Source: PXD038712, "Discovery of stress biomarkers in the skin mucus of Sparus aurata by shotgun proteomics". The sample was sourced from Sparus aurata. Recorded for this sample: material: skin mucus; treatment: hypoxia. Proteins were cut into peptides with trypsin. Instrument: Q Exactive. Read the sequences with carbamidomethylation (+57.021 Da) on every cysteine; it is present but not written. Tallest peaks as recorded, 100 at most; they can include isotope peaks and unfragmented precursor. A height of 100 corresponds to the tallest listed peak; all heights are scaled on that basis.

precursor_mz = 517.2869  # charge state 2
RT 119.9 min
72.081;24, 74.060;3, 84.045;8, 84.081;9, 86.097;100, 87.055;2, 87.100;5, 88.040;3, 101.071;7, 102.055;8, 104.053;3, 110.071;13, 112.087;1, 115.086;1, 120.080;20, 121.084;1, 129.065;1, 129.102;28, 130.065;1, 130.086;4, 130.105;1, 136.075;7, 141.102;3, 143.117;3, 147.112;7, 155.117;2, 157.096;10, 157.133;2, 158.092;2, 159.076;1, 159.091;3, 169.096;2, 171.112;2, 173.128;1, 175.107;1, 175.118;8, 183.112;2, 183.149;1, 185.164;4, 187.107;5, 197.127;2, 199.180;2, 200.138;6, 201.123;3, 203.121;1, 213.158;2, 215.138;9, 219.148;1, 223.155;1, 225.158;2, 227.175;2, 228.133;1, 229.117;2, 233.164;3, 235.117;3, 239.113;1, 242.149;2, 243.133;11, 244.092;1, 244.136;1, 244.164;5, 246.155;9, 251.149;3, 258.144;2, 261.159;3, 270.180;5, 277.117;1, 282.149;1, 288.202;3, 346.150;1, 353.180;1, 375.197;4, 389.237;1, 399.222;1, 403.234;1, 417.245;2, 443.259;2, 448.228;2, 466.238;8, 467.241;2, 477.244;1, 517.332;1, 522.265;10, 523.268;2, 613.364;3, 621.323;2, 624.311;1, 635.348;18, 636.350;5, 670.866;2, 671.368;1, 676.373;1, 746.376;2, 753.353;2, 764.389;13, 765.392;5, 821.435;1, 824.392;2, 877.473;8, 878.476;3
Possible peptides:
#1 GVLELFEAR, very high, 99%
PTMs: none | Mass error: -1.1 ppm | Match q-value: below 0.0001 | Neutral mass: 1032.559 Da
Ion assignments:
72.081: imm V
84.045: imm E-H2O
86.097: imm L/I
87.100: imm L/I M+1
102.055: imm E
112.087: imm R-NH3
120.080: imm F
121.084: imm F M+1
129.102: a2
130.105: a2 M+1
157.096: b2
158.092: y1-NH3
175.118: y1
185.164: int. VL-CO
213.158: int. VL
215.138: int. LE-CO
233.164: int. LF-CO
243.133: int. LE
244.136: int. LE M+1
246.155: y2
261.159: int. LF
270.180: b3
277.117: int. FE
375.197: y3
399.222: b4
522.265: y4
523.268: y4 M+1
635.348: y5
636.350: y5 M+1
746.376: y6-H2O
764.389: y6
765.392: y6 M+1
877.473: y7
878.476: y7 M+1